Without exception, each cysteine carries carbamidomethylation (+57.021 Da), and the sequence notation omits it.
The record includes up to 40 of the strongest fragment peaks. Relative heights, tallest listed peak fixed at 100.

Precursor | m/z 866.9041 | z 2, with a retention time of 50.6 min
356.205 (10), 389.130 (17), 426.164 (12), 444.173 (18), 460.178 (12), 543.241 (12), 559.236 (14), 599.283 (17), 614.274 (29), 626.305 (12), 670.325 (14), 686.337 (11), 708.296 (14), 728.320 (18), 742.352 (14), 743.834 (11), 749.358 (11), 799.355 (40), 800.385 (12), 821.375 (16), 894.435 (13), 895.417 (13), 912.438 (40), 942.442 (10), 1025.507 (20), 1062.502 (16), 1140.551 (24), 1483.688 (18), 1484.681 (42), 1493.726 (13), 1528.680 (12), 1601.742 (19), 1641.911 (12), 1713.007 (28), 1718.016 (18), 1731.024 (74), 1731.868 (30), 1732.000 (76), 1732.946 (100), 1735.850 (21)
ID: AEAGDVANAILDGTDAVM
Confidence in the match: 0.99
Formula: C71H117N19O29S | Monoisotopic mass: 1731.7985 Da | Matched intensity: 34% | Bond coverage: 9 of 17 | Observed mass: 1731.794 Da | Order not shown by the fragments: A1-D5, G13-A16, V17-M18
Interpreted peaks:
internal DGTD	389.130
b5-H2O	426.164
b5	444.173
b6	543.241
b7	614.274
y7	708.296
b8	728.320
b9	799.355
y8	821.375
b10-H2O	894.435
b10-NH3	895.417
b10	912.438
b12	1140.551
b16	1484.681

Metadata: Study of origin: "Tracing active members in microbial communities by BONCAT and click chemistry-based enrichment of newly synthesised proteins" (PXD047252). Species in the dataset: Saccharomyces cerevisiae and Escherichia coli str. K-12 substr. W3110. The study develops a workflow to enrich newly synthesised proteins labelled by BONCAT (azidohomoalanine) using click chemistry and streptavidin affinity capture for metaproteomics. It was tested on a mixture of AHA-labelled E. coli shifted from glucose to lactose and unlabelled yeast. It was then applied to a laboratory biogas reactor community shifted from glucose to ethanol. Sample details: extract: newly synthesised protein eluate (amino acid-blocked streptavidin beads). Protease: trypsin. Tandem mass spectra were obtained on Bruker Daltonics timsTOF series.